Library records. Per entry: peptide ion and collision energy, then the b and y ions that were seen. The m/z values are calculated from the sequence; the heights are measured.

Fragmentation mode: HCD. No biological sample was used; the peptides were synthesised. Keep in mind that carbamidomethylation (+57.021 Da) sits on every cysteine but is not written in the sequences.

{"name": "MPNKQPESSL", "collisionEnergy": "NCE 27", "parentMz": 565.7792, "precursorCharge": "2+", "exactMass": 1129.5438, "data": [[132.102, 5, "y1"], [219.134, 14, "y2"], [229.101, 5, "b2"], [306.166, 6, "y3"], [343.143, 3, "b3"], [413.200, 4, "b7++"], [435.209, 2, "y4"], [451.733, 2, "y8++"], [456.716, 9, "b8++"], [471.238, 6, "b4"], [500.259, 100, "y9++"], [532.261, 28, "y5"], [599.297, 20, "b5"], [660.320, 4, "y6"], [696.350, 1, "b6"], [788.415, 6, "y7"], [825.392, 11, "b7"], [902.458, 17, "y8"], [912.424, 9, "b8"], [999.511, 28, "y9"]]}

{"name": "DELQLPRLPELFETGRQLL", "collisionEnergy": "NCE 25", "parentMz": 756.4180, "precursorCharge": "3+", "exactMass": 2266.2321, "data": [[132.102, 11, "y1"], [245.077, 34, "b2"], [245.186, 10, "y2"], [344.211, 4, "y6++"], [358.161, 21, "b3"], [408.732, 2, "y7++"], [426.732, 2, "b7++"], [482.267, 6, "y8++"], [483.274, 3, "b8++"], [486.219, 22, "b4"], [529.346, 3, "y4"], [538.809, 2, "y9++"], [586.367, 14, "y5"], [596.322, 8, "b10++"], [599.304, 24, "b5"], [651.856, 7, "y11++"], [652.864, 14, "b11++"], [687.415, 21, "y6"], [726.398, 12, "b12++"], [786.449, 3, "y13++"], [790.920, 7, "b13++"], [816.457, 24, "y7"], [834.975, 100, "y14++"], [841.443, 6, "b14++"], [891.517, 40, "y15++"], [948.005, 5, "b16++"], [955.547, 39, "y16++"], [963.526, 14, "y8"], [965.541, 6, "b8"], [1068.576, 19, "b18++"], [1191.637, 5, "b10"], [1304.721, 3, "b11"]]}

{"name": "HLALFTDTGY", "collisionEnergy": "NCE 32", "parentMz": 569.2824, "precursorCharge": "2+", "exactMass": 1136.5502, "data": [[182.081, 100, "y1"], [239.103, 20, "y2"], [251.150, 15, "b2"], [322.187, 6, "b3"], [435.271, 7, "b4"], [582.340, 15, "b5"], [683.388, 6, "b6"], [798.414, 16, "b7"], [899.462, 5, "b8"], [956.484, 12, "b9"]]}

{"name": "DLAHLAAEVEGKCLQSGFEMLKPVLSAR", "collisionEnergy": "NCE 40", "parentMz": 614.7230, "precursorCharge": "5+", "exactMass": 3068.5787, "data": [[175.119, 28, "y1"], [219.111, 1, "b4++"], [229.118, 8, "b2"], [246.156, 2, "y2"], [300.155, 2, "b3"], [321.700, 5, "y6++"], [333.188, 6, "y3"], [385.748, 3, "y7++"], [437.214, 23, "b4"], [442.290, 1, "y8++"], [446.272, 10, "y4"], [507.810, 3, "y9++"], [545.341, 5, "y5"], [550.298, 21, "b5"], [572.331, 5, "y10++"], [621.336, 23, "b6"], [642.393, 100, "y6"], [645.866, 4, "y11++"], [674.361, 6, "y18+++"], [674.376, 6, "y12++"], [692.373, 21, "b7"], [697.840, 1, "b13++"], [717.892, 8, "y13++"], [770.488, 21, "y7"], [781.922, 2, "y14++"], [793.412, 3, "y21+++"], [821.415, 23, "b8"], [838.464, 2, "y15++"], [883.572, 10, "y8"], [918.479, 3, "y16++"], [920.484, 4, "b9"], [1014.613, 7, "y9"], [1143.655, 4, "y10"], [1347.745, 1, "y12"], [1434.777, 3, "y13"]]}

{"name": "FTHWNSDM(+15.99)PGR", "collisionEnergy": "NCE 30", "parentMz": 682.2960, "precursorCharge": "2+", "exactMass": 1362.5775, "data": [[175.119, 27, "y1"], [249.123, 3, "b2"], [329.193, 13, "y3"], [386.182, 45, "b3"], [476.229, 21, "y4"], [558.238, 100, "y9++"], [572.262, 11, "b4"], [591.255, 2, "y5"], [608.762, 14, "y10++"], [678.288, 18, "y6"], [686.305, 6, "b5"], [792.331, 43, "y7"], [888.363, 3, "b7"], [978.410, 64, "y8"], [1035.399, 3, "b8"], [1115.469, 7, "y9"]]}

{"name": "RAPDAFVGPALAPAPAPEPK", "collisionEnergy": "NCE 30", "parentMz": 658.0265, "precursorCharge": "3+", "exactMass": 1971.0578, "data": [[147.113, 7, "y1"], [187.108, 2, "y3++"], [244.166, 12, "y2"], [319.679, 9, "y6++"], [379.203, 2, "b7++"], [403.724, 18, "y8++"], [407.714, 12, "b8++"], [439.243, 3, "y9++"], [440.225, 2, "b4"], [456.240, 25, "b9++"], [470.261, 23, "y4"], [491.759, 28, "b10++"], [511.262, 4, "b5"], [541.298, 2, "y5"], [548.301, 8, "b11++"], [583.819, 3, "b12++"], [638.351, 43, "y6"], [709.388, 7, "y7"], [757.399, 21, "b7"], [806.441, 100, "y8"], [814.421, 41, "b8"], [877.478, 18, "y9"], [982.510, 42, "b10"], [990.562, 6, "y10"], [1061.599, 2, "y11"], [1095.595, 7, "b11"], [1158.652, 3, "y12"], [1166.632, 12, "b12"]]}

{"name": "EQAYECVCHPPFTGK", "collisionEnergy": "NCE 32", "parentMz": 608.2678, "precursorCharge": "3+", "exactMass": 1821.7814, "data": [[147.113, 23, "y1"], [204.134, 16, "y2"], [258.108, 14, "b2"], [305.182, 14, "y3"], [329.146, 3, "b3"], [452.250, 4, "y4"], [472.226, 8, "y8++"], [521.761, 9, "y9++"], [549.303, 11, "y5"], [601.776, 42, "y10++"], [646.356, 100, "y6"], [666.297, 38, "y11++"], [747.829, 34, "y12++"], [783.347, 30, "y13++"], [943.445, 18, "y8"], [1042.514, 9, "y9"], [1202.545, 8, "y10"], [1331.587, 5, "y11"]]}

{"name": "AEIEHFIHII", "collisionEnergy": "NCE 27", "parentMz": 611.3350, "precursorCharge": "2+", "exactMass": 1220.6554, "data": [[132.102, 5, "y1"], [201.087, 17, "b2"], [245.186, 14, "y2"], [382.245, 15, "y3"], [390.232, 5, "y6++"], [454.753, 6, "y7++"], [489.246, 100, "b8++"], [511.295, 22, "y8++"], [545.788, 32, "b9++"], [642.397, 10, "y5"], [727.341, 6, "b6"], [779.456, 12, "y6"], [840.425, 20, "b7"], [908.499, 14, "y7"], [977.484, 33, "b8"], [1021.583, 6, "y8"]]}

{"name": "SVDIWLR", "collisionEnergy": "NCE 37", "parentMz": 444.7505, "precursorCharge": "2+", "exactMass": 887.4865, "data": [[175.119, 50, "y1"], [187.108, 33, "b2"], [288.203, 12, "y2"], [302.135, 15, "b3"], [474.282, 35, "y3"], [587.366, 52, "y4"], [702.393, 100, "y5"], [801.462, 1, "y6"]]}

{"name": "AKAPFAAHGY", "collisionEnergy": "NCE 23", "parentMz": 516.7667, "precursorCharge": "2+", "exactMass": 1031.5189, "data": [[182.081, 1, "y1"], [200.139, 57, "b2"], [239.103, 3, "y2"], [271.176, 30, "b3"], [376.162, 6, "y3"], [381.682, 7, "y7++"], [397.719, 7, "b8++"], [417.201, 9, "y8++"], [426.230, 8, "b9++"], [447.199, 3, "y4"], [481.248, 7, "y9++"], [515.298, 2, "b5"], [518.236, 4, "y5"], [586.335, 2, "b6"], [657.372, 3, "b7"], [665.304, 4, "y6"], [762.357, 100, "y7"], [794.431, 4, "b8"], [833.394, 83, "y8"]]}

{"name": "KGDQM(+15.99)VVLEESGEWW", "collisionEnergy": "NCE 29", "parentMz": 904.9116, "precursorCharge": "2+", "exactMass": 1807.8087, "data": [[205.097, 44, "y1"], [301.151, 3, "b3"], [387.694, 4, "b7++"], [391.176, 100, "y2"], [429.209, 3, "b4"], [444.236, 7, "b8++"], [508.758, 10, "b9++"], [573.279, 11, "b10++"], [576.245, 8, "b5"], [577.241, 3, "y4"], [616.795, 5, "b11++"], [664.273, 3, "y5"], [675.313, 33, "b6"], [709.827, 3, "b13++"], [774.381, 68, "b7"], [802.867, 28, "b14++"], [887.466, 51, "b8"], [1016.508, 32, "b9"], [1035.442, 4, "y8"], [1145.551, 29, "b10"], [1232.583, 11, "b11"], [1233.579, 4, "y10"], [1289.604, 8, "b12"], [1418.647, 63, "b13"]]}

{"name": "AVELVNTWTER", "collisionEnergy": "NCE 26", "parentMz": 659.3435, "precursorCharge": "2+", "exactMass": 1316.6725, "data": [[171.113, 48, "b2"], [175.119, 6, "y1"], [300.155, 54, "b3"], [304.162, 5, "y2"], [405.209, 13, "y3"], [413.239, 42, "b4"], [453.227, 2, "y7++"], [512.308, 13, "b5"], [574.291, 6, "y9++"], [591.289, 18, "y4"], [692.336, 22, "y5"], [727.398, 2, "b7"], [806.379, 100, "y6"], [905.448, 69, "y7"], [1018.532, 43, "y8"], [1147.574, 45, "y9"]]}

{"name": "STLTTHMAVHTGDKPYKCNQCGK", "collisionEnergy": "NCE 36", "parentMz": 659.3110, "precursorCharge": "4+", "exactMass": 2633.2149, "data": [[147.113, 30, "y1"], [189.087, 81, "b2"], [204.134, 50, "y2"], [364.165, 55, "y3"], [577.758, 52, "y9++"], [619.303, 23, "b12++"], [641.805, 40, "y10++"], [665.306, 23, "y17+++"], [710.992, 46, "y18+++"], [727.829, 28, "y12++"], [766.297, 80, "y6"], [778.353, 100, "y13++"], [778.358, 100, "y20+++"], [816.052, 23, "y21+++"], [843.403, 27, "b8"], [846.883, 41, "y14++"], [894.392, 35, "y7"], [931.935, 43, "y16++"], [997.456, 37, "y17++"], [1057.455, 35, "y8"], [1154.508, 79, "y9"]]}